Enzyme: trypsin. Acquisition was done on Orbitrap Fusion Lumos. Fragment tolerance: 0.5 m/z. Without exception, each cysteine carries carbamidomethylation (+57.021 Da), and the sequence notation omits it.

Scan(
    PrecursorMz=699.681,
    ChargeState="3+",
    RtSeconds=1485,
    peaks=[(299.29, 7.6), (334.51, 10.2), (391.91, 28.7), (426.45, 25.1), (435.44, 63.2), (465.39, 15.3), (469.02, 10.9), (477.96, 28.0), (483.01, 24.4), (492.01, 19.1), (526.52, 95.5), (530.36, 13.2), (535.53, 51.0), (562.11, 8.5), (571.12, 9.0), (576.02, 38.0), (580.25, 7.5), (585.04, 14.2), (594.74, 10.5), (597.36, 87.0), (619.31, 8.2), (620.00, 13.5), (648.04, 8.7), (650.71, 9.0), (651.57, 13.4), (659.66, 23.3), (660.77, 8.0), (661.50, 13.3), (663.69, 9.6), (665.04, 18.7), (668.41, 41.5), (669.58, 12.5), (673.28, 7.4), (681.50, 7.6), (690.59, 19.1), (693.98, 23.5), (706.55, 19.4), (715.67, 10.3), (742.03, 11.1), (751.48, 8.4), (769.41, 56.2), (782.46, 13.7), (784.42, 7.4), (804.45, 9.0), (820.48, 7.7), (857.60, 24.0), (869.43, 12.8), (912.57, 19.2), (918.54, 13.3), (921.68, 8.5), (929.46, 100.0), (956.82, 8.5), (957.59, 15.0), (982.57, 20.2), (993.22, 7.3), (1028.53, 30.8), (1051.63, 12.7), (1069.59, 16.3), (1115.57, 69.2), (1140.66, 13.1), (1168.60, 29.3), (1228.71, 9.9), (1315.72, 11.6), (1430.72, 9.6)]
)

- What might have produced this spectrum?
  RLPYHDSISVCTAPSHTR
Certainty: near certain, 99%
Lower-ranked matches: none

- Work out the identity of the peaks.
  y8: 929.46
b9-H2O^2+: 526.52
y5: 597.36
y10: 1115.57
b7^2+: 435.44
y7: 769.41
b9^2+: 535.53
y6: 668.41
b10-H2O^2+: 576.02
y9: 1028.53
b10: 1168.60
b6^2+: 391.91
precursor-H2O^3+: 693.98
b8: 982.57
b12-H2O^2+: 706.55
b8^2+: 492.01
b11^2+: 665.04
b9: 1069.59
y8^2+: 465.39
b10^2+: 585.04
b6: 782.46
b4: 530.36
b7: 869.43
y6 isotope: 669.58
y12: 1315.72
b13-H2O^2+: 742.03
b12^2+ or y13^2+: 715.67
y11: 1228.71
y13: 1430.72
y17^3+: 648.04
y5^2+: 299.29
y5-NH3: 580.25
y14^2+: 784.42

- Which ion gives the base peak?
  The identity of the m/z 929.46 peak is y8: the last 8 residues (CTAPSHTR), charge 1+.

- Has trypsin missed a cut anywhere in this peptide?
  Yes; the enzyme missed 1, after R1.